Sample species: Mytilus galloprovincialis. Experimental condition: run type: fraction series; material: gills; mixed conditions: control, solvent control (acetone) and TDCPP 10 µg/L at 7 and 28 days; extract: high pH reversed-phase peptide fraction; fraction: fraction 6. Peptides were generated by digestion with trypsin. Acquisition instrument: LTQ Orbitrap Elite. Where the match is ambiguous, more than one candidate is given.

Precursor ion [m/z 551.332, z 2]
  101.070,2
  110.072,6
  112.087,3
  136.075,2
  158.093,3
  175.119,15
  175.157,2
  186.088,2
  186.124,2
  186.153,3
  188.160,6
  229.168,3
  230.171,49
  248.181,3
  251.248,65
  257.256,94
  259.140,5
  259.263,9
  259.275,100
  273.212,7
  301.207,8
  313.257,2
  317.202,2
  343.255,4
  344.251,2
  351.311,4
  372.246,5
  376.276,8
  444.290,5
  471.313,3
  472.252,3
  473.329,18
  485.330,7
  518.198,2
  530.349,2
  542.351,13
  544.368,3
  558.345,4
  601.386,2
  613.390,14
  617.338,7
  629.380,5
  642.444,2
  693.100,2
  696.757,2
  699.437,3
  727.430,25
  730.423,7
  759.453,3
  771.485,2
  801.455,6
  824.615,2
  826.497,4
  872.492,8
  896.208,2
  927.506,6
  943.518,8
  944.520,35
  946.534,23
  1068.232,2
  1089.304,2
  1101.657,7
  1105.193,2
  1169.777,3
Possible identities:
1. [+229.1629]-LQAANVTR, 90%
Mods: a TMT 6/10/11-plex tag on the N-terminus
Calculated mass: 1100.6505 Da
Share of listed intensity explained: 23%
Bonds covered: 7 of 7
From protein: Uncharacterized protein (MGAL_10B029899, A0A8B6FBE7)
Residues: 242-249
Taxon: Mytilus galloprovincialis
Residues the ladder does not order: none
Peak identities: 101.070 immonium Q, 112.087 immonium R-17, 158.093 y1-17, 175.119 y1, 230.171 tag ion, 259.140 y2-17, 343.255 b1, 471.313 b2, 472.252 y4-17, 542.351 b3, 613.390 b4, 699.437 a5, 727.430 b5, 826.497 b6, 1101.657 parent